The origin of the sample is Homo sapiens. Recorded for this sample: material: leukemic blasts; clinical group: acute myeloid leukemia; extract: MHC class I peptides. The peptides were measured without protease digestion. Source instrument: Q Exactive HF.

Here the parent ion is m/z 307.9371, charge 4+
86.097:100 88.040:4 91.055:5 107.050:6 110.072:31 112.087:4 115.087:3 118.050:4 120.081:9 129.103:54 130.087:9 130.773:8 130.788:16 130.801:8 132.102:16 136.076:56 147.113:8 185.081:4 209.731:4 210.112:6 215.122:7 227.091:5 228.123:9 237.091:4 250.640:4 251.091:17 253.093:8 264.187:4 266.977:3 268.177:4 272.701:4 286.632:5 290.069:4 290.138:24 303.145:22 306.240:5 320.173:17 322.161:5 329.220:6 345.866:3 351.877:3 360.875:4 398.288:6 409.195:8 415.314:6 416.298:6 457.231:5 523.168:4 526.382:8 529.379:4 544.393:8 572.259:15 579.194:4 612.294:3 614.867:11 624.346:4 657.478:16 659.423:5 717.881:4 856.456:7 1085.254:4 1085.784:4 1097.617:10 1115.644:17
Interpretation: YRHDKRIKL
Confidence in the match: confident
Theoretical neutral mass: 1227.7200 Da; Bond coverage: 6 of 8; From protein: Ras-related protein Rab-3D (RAB3D, O95716); Location: 65-73; Stretches of unproven order: Y1-R2, I7-K8
What each peak is: 86.097 immonium L/I | 88.040 immonium D | 110.072 immonium H | 112.087 immonium R-NH3 | 132.102 y1 | 136.076 immonium Y | 253.093 internal HD | 286.632 b4++ | 303.145 b2-NH3 | 320.173 b2 | 398.288 internal KRI | 409.195 internal RHD | 457.231 b3 | 526.382 internal KRIK | 529.379 y4 | 572.259 b4 | 614.867 precursor++ | 657.478 y5 | 856.456 b6 | 1097.617 b8